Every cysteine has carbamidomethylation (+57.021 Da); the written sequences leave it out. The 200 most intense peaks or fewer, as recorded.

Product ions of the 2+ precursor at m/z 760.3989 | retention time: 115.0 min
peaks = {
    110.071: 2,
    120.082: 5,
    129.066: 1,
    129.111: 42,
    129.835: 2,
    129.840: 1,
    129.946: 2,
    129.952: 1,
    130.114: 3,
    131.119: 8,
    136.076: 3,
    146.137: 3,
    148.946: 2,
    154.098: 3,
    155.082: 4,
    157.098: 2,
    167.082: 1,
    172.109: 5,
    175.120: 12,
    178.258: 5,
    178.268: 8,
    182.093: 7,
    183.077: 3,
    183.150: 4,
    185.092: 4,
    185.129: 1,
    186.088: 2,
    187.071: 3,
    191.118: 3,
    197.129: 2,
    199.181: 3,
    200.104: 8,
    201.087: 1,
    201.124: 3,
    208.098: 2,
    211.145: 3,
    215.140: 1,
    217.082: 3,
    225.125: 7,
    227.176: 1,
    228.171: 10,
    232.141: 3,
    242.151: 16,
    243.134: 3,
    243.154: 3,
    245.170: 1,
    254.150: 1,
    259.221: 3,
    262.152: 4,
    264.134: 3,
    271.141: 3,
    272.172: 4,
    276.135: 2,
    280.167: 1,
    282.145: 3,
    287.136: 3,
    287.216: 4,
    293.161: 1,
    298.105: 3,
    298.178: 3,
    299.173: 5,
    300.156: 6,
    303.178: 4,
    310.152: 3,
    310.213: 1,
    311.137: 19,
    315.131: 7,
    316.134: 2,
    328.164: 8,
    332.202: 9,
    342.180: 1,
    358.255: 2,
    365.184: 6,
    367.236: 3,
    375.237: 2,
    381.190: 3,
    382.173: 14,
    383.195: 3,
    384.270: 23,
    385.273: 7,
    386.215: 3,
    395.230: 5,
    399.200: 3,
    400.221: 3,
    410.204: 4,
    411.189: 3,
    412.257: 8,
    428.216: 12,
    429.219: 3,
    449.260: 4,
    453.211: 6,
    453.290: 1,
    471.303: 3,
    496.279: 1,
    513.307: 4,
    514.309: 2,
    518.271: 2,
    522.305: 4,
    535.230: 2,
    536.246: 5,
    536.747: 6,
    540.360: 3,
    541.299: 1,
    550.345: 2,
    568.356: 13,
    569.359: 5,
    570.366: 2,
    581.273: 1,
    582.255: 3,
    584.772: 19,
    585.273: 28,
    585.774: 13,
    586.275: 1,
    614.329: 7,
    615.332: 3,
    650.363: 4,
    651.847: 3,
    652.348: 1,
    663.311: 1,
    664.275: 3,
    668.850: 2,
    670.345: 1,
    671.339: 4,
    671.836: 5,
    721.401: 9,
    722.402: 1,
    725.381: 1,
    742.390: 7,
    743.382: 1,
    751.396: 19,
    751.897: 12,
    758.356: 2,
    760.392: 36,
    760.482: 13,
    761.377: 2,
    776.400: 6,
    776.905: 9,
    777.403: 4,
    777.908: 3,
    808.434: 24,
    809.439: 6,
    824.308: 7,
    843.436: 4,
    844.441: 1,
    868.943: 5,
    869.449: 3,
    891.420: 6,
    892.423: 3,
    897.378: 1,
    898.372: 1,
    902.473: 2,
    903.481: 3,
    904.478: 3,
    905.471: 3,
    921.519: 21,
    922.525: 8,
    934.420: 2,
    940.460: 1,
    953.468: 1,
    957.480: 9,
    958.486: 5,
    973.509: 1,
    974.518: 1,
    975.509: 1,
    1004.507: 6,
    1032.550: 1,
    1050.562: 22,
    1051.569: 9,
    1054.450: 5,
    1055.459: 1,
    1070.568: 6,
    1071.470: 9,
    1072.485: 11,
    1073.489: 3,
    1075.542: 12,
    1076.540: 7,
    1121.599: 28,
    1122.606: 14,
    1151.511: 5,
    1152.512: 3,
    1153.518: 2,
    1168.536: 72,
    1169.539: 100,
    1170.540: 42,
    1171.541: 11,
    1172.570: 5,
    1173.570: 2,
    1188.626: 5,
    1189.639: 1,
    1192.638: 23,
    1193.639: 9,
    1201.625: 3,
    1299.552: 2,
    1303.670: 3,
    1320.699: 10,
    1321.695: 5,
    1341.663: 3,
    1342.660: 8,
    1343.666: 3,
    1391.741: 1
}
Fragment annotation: y10 1121.599, y7 808.434, y11 1192.638, y9 1050.562, y8 921.519, b3-NH3 311.137, p-H2O^2 751.396, b4-NH3 382.173, y10 13C 1122.606, p-H2O^2 13C 751.897, y1 175.120, y12 1320.699, y11 13C 1193.639, y9 13C 1051.569, y6 721.401, b3 328.164, y8 13C 922.525, b2 200.104, b2-H2O 182.093, y7 13C 809.439, b5-NH3 453.211, y12 13C 1321.695, a2 172.109, imm(F) 120.082, y2 262.152, y5 650.363, y4 522.305, internal-AQA 271.141, b3-H2O 310.152, b6-NH3 582.255, y12-NH3 1303.670, y12-H2O^2 651.847, internal-LSAQ 400.221, b4-H2O 381.190, internal-SAQ 287.136, b2-NH3 183.077, b4 399.200, y3 375.237, y9-H2O 1032.550, internal-AQAA 342.180, y13 1391.741, y6 13C 722.402, b6-H2O 581.273, y12-H2O^2 13C 652.348
Proposed peptides:
1. QAQAAELSAQFLSR - 0.99
Chemical formula: C65H106N20O22 | Precursor error: +2.8 ppm | From protein: Tail-specific protease (prc, A0AAN1BK57) | Protein positions: 34-47 | Organism: Rhizobium etli | Measured neutral mass: 1518.783 Da

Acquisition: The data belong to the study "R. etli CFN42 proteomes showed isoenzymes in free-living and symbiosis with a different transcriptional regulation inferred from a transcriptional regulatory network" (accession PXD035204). Species: Rhizobium etli CFN 42. Experimental condition: strain: CFN42; material: bacteroids from root nodules; setting: symbiosis with Phaseolus vulgaris; time: 18 days post-inoculation. Protein cleavage by trypsin. Which instrument and fragmentation? LTQ and HCD.